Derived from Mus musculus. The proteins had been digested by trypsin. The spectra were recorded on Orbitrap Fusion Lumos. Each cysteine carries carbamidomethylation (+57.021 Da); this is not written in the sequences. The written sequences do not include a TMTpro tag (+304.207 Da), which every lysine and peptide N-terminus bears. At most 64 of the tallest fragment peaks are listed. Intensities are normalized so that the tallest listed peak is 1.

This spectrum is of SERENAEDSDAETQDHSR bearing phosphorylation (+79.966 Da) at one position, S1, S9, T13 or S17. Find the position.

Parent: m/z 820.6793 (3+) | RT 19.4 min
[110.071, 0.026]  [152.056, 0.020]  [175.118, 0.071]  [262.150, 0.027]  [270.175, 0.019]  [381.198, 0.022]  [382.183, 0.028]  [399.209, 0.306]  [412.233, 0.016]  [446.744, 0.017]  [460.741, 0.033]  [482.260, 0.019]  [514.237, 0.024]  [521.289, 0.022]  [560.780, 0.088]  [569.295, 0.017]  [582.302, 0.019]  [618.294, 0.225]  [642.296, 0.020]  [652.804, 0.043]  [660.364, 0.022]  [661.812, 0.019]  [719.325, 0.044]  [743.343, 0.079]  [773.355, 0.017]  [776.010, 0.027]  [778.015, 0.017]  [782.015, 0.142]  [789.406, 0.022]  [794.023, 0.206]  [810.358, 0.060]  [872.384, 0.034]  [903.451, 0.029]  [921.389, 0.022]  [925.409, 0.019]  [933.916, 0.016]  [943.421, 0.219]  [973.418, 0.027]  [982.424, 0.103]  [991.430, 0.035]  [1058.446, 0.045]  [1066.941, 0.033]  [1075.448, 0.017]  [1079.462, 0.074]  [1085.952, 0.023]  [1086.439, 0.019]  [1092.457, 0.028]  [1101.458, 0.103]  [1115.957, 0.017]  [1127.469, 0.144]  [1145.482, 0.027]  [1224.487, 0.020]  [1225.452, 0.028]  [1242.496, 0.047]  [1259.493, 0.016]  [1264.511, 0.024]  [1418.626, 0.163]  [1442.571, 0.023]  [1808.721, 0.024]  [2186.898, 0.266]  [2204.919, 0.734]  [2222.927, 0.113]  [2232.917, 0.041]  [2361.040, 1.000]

The site of modification is S9; the peptide is SERENAEDS[+79.9663]DAETQDHSR. Take y6 at 743.343, y8 at 943.421 and y9 at 1058.446: this evidence fits S9 and not T13. b5++ at 460.741, b7++ at 560.780 and b8++ at 618.294 can be matched with the modification on S9, but not with it on S1. The assignment to S9 agrees with y3 at 399.209, y6 at 743.343 and y8 at 943.421, while the assignment to S17 does not.

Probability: 0.99
Fragment annotation: 110.071: imm(H) | 175.118: y1 | 262.150: y2 | 381.198: y3-H2O | 382.183: y3-NH3 | 399.209: y3 | 460.741: b5++ | 514.237: y4 | 521.289: b2 | 560.780: b7++ | 618.294: b8++ | 642.296: y5 | 652.804: b9-H3PO4++ | 660.364: b3-NH3 | 743.343: y6 | 789.406: b4-NH3 | 810.358: b12-H3PO4++ | 872.384: y7 | 903.451: b5-NH3 | 921.389: y16-H3PO4++ | 925.409: y8-H2O | 943.421: y8 | 982.424: b15-H3PO4++ | 1058.446: y9 | 1127.469: y10-H3PO4 | 1225.452: y10 | 1242.496: y11-H3PO4 | 1442.571: y13-H3PO4